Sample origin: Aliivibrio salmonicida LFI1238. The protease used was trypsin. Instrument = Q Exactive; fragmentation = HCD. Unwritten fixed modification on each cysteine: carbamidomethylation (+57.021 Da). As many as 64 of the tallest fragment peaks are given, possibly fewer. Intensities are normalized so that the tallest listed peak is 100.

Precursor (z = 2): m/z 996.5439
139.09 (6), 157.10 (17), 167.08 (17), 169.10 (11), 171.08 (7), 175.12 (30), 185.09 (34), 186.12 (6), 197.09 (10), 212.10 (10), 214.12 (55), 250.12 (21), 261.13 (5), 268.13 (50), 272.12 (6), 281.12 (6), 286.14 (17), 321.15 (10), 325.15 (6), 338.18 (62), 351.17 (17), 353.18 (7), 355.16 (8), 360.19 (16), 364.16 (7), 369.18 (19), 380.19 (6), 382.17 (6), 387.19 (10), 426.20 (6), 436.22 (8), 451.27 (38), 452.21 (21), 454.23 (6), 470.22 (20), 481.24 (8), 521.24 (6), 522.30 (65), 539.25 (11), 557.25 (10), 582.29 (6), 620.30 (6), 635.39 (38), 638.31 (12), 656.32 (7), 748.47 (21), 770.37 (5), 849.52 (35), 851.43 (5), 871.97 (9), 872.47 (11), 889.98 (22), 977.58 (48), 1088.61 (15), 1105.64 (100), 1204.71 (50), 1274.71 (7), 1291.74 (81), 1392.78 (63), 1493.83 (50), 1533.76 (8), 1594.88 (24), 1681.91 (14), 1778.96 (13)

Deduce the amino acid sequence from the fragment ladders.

The precursor at m/z 996.5439 with charge 2+ has a neutral mass of 1991.073 Da.

From a start of water plus a proton (19.018), the y ions read from the C-terminal end:
y1 175.12: +156.10 = R
y2 338.18: +163.06 = Y
y3 451.27: +113.09 = L/I
y4 522.30: +71.03 = A
y5 635.39: +113.09 = L/I
y6 748.47: +113.08 = L/I
y7 849.52: +101.05 = T
y8 977.58: +128.06 = Q
y9 1105.64: +128.06 = Q
y10 1204.71: +99.07 = V
y11 1291.74: +87.03 = S
y12 1392.78: +101.04 = T
y13 1493.83: +101.05 = T
y14 1594.88: +101.05 = T
y15 1681.91: +87.03 = S
y16 1778.96: +97.05 = P
MH+ - last y ion: 213.12 = tentatively G + R, or N + V, order unknown

Result: <gap 213.12>PSTTTSVQQTLLALYR, incomplete where a mass is shown. L stands for leucine or isoleucine, which have the same mass.

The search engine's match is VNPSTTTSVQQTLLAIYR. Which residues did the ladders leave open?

213.12: VN, 213.111 by calculation
Peptide mass: 1991.069 Da (calculated).

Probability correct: 0.99
Matched peaks:
157.10,internal PS-CO
167.08,internal PS-H2O
175.12,y1+
185.09,internal PS
186.12,a2+
197.09,b2-NH3+
212.10,internal NP
214.12,b2+
268.13,internal PST-H2O
286.14,internal PST
321.15,y2-NH3+
338.18,y2+
380.19,b4-H2O+
387.19,internal PSTT
451.27,y3+
481.24,b5-H2O+
522.30,y4+
582.29,b6-H2O+
635.39,y5+
748.47,y6+
770.37,b8-H2O+
849.52,y7+
889.98,y16++
977.58,y8+
1088.61,y9-NH3+
1105.64,y9+
1204.71,y10+
1274.71,y11-NH3+
1291.74,y11+
1392.78,y12+
1493.83,y13+
1594.88,y14+
1681.91,y15+
1778.96,y16+